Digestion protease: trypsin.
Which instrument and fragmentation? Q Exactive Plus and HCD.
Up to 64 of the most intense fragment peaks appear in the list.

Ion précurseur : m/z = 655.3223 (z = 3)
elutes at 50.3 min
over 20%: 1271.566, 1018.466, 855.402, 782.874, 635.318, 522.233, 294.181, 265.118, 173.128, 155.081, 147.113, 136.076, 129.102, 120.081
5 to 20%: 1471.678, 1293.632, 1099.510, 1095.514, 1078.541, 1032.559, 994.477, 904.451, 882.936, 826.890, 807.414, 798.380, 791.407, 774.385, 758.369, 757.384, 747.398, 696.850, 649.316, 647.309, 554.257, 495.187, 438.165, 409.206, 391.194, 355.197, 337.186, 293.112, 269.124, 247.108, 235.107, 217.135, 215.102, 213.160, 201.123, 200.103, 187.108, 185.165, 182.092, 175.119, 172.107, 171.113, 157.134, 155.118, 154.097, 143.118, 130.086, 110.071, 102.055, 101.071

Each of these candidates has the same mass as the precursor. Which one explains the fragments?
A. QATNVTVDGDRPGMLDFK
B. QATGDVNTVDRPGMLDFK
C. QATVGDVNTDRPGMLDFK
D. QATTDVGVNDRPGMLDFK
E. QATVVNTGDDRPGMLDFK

Result: C, QATVGDVNTDRPGMLDFK. Matched b and y fragment ions: 7 for A, 8 for B, 11 for C, 7 for D and 8 for E.

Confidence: very high
Ion assignments:
y1	147.113
y2	294.181
y3	409.206
y7	807.414
y9	1078.541
y11	1293.632
y11²⁺	647.309
y12²⁺	696.850
y14²⁺	782.874
y16²⁺	882.936
b2	200.103
y1-H2O	129.102
y1-NH3	130.086
y3-H2O	391.194
y5-H2O	635.318
b2-H2O	182.092
b6-H2O	554.257
b16-H2O²⁺	826.890
a1	101.071
a2	172.107
precursor-H2O³⁺	649.316
immonium F	120.081